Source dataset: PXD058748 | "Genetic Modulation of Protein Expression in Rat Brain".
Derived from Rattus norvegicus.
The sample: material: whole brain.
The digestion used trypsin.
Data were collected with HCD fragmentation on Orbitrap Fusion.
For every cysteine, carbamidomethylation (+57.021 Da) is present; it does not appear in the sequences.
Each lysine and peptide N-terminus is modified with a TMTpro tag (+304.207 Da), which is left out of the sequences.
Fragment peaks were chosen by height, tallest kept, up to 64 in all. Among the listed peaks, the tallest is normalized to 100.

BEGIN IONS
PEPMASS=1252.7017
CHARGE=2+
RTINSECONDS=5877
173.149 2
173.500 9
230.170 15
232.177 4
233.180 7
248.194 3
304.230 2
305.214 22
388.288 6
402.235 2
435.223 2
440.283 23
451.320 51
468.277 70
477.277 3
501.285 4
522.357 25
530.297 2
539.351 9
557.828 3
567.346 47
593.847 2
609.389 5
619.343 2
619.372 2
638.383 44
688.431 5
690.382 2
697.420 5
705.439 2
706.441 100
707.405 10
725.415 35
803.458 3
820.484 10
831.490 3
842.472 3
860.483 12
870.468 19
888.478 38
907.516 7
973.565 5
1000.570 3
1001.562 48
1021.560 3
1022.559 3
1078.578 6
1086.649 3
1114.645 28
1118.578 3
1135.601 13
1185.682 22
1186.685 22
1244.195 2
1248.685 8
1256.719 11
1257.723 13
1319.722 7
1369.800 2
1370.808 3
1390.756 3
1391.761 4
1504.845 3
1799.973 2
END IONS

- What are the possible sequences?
  1) YVASYLLAALGGNSNPSAK (confidence 99%)

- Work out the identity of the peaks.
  {"whole tag": 305.214, "internal-ASYL": 435.223, "a1": 440.283, "y1": 451.320, "b1": 468.277, "y2": 522.357, "a2": 539.351, "b2": 567.346, "y3": 609.389, "b3": 638.383, "y4-H2O": 688.431, "a4": 697.420, "y4": 706.441, "b4-H2O": 707.405, "b4": 725.415, "y5-NH3": 803.458, "y5": 820.484, "a5": 860.483, "b5-H2O": 870.468, "b5": 888.478, "y6": 907.516, "a6": 973.565, "b6": 1001.562, "y7": 1021.560, "y7 isotope": 1022.559, "y8": 1078.578, "a7": 1086.649, "b7": 1114.645, "y9-NH3": 1118.578, "y9": 1135.601, "b8": 1185.682, "b8 isotope": 1186.685, "precursor-NH3++": 1244.195, "y10": 1248.685, "b9": 1256.719, "b9 isotope": 1257.723, "y11": 1319.722, "b10": 1369.800, "b10 isotope": 1370.808, "y12": 1390.756, "y12 isotope": 1391.761}

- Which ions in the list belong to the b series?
  b1, b2, b3, b4, b5, b6, b7, b8, b9 and b10.